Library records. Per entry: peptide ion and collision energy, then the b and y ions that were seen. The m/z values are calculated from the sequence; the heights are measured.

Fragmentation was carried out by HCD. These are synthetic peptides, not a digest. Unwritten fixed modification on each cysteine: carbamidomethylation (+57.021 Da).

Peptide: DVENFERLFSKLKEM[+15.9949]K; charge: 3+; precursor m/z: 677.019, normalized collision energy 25
m/z 147.113 I 22 id y1
m/z 212.099 I 7 id y3++
m/z 215.103 I 42 id b2
m/z 294.148 I 24 id y2
m/z 344.145 I 8 id b3
m/z 423.191 I 7 id y3
m/z 440.252 I 9 id y7++
m/z 445.704 I 5 id b7++
m/z 502.246 I 10 id b8++
m/z 513.786 I 8 id y8++
m/z 551.286 I 13 id y4
m/z 664.370 I 18 id y5
m/z 712.900 I 12 id y11++
m/z 739.886 I 13 id b12++
m/z 786.434 I 20 id y12++
m/z 803.933 I 15 id b13++
m/z 843.456 I 53 id y13++
m/z 868.454 I 24 id b14++
m/z 879.497 I 20 id y7
m/z 907.977 I 100 id y14++
m/z 941.972 I 13 id b15++
m/z 1003.484 I 9 id b8

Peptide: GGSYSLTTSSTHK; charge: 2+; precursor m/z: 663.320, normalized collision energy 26
m/z 115.050 I 1 id b2
m/z 147.113 I 10 id y1
m/z 202.082 I 13 id b3
m/z 284.172 I 10 id y2
m/z 365.146 I 8 id b4
m/z 385.219 I 6 id y3
m/z 437.735 I 3 id y8++
m/z 452.178 I 15 id b5
m/z 472.251 I 15 id y4
m/z 481.251 I 14 id y9++
m/z 559.283 I 24 id y5
m/z 562.783 I 28 id y10++
m/z 565.262 I 10 id b6
m/z 606.299 I 23 id y11++
m/z 634.810 I 5 id y12++
m/z 660.331 I 49 id y6
m/z 666.309 I 6 id b7
m/z 761.379 I 100 id y7
m/z 767.357 I 2 id b8
m/z 854.389 I 1 id b9
m/z 874.463 I 45 id y8
m/z 961.495 I 66 id y9
m/z 1124.558 I 6 id y10
m/z 1179.528 I 5 id b12

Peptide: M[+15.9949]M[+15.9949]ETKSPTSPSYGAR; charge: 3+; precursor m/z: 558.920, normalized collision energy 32
m/z 175.119 I 4 id y1
m/z 246.156 I 1 id y2
m/z 295.078 I 12 id b2
m/z 303.178 I 11 id y3
m/z 325.666 I 64 id y6++
m/z 327.135 I 1 id b5++
m/z 369.182 I 9 id y7++
m/z 370.651 I 2 id b6++
m/z 419.178 I 4 id b7++
m/z 424.121 I 6 id b3
m/z 466.241 I 19 id y4
m/z 468.233 I 9 id y9++
m/z 469.702 I 4 id b8++
m/z 511.749 I 2 id y10++
m/z 513.218 I 3 id b9++
m/z 525.168 I 7 id b4
m/z 553.273 I 47 id y5
m/z 575.796 I 4 id y11++
m/z 605.260 I 1 id b11++
m/z 626.320 I 6 id y12++
m/z 650.326 I 100 id y6
m/z 653.263 I 3 id b5
m/z 690.841 I 7 id y13++
m/z 737.358 I 43 id y7
m/z 740.295 I 10 id b6
m/z 764.359 I 5 id y14++
m/z 838.405 I 13 id y8
m/z 935.458 I 17 id y9
m/z 938.396 I 3 id b8
m/z 1022.490 I 9 id y10
m/z 1025.428 I 3 id b9

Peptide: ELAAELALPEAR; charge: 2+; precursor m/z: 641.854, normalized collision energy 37
m/z 175.119 I 24 id y1
m/z 243.134 I 50 id b2
m/z 246.156 I 55 id y2
m/z 314.171 I 42 id b3
m/z 375.199 I 3 id y3
m/z 385.208 I 20 id b4
m/z 472.251 I 85 id y4
m/z 514.251 I 7 id b5
m/z 585.336 I 48 id y5
m/z 627.335 I 3 id b6
m/z 656.373 I 100 id y6
m/z 698.372 I 1 id b7
m/z 769.457 I 84 id y7
m/z 898.499 I 57 id y8
m/z 969.536 I 49 id y9
m/z 1040.573 I 49 id y10

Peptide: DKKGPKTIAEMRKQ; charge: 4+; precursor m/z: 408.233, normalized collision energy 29
m/z 147.076 I 21 id y1
m/z 216.140 I 2 id y3++
m/z 244.129 I 10 id b2
m/z 263.653 I 1 id b5++
m/z 275.171 I 7 id y2
m/z 281.660 I 100 id y4++
m/z 313.859 I 1 id b9+++
m/z 326.180 I 2 id y8+++
m/z 327.700 I 36 id b6++
m/z 346.181 I 4 id y5++
m/z 356.873 I 1 id b10+++
m/z 372.224 I 5 id b3
m/z 378.224 I 12 id b7++
m/z 381.700 I 36 id y6++
m/z 401.229 I 10 id y10+++
m/z 420.236 I 19 id y11+++
m/z 429.246 I 7 id b4
m/z 431.272 I 10 id y3
m/z 434.766 I 17 id b8++
m/z 438.242 I 30 id y7++
m/z 452.587 I 8 id b12+++
m/z 462.934 I 55 id y12+++
m/z 470.285 I 20 id b9++
m/z 488.766 I 47 id y8++
m/z 495.285 I 28 id b13+++
m/z 505.633 I 12 id y13+++
m/z 526.298 I 9 id b5
m/z 534.806 I 32 id b10++
m/z 552.813 I 7 id y9++
m/z 562.313 I 18 id y4
m/z 601.340 I 4 id y10++
m/z 629.850 I 14 id y11++
m/z 654.393 I 7 id b6
m/z 691.356 I 13 id y5
m/z 693.898 I 2 id y12++
m/z 762.393 I 22 id y6
m/z 875.477 I 2 id y7
m/z 976.524 I 1 id y8